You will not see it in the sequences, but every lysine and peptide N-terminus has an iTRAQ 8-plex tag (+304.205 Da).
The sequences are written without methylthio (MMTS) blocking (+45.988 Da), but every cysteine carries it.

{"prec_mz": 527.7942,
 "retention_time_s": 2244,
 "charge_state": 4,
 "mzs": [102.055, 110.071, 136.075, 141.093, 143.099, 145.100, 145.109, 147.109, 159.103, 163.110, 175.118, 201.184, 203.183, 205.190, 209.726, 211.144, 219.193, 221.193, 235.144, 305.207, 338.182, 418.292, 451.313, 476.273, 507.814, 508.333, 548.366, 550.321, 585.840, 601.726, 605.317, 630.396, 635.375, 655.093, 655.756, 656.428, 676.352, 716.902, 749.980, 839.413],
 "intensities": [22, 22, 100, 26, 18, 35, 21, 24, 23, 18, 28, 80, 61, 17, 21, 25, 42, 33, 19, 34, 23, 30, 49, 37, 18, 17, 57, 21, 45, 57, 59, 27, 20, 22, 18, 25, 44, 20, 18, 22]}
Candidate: GNEAYVASIKEYR - very strong, 99%
Modified residues: only the fixed ones; Elemental formula: C80[13C]14H150N24[15N]2O28; Precursor error: -2.2 ppm; Bonds covered: 8 of 12; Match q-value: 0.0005; Precursor neutral mass: 2107.148 Da; Residues the ladder does not order: G1-N2, S8-E11
Interpreted peaks: 102.055 [imm. E], 136.075 [imm. Y], 175.118 [y1], 338.182 [y2], 476.273 [b2], 550.321 [y6++], 585.840 [y7++], 605.317 [b3], 635.375 [y8++], 676.352 [b4], 716.902 [y9++], 839.413 [b5]

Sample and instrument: Organism of origin: Triticum aestivum. Sample details: strain: near-isogenic line pair qDSI.4B.1-8; material: flag leaf; time: 7 days after anthesis; fraction: 8. The peptides result from digestion with trypsin. The experiment used Q Exactive HF as its mass spectrometer.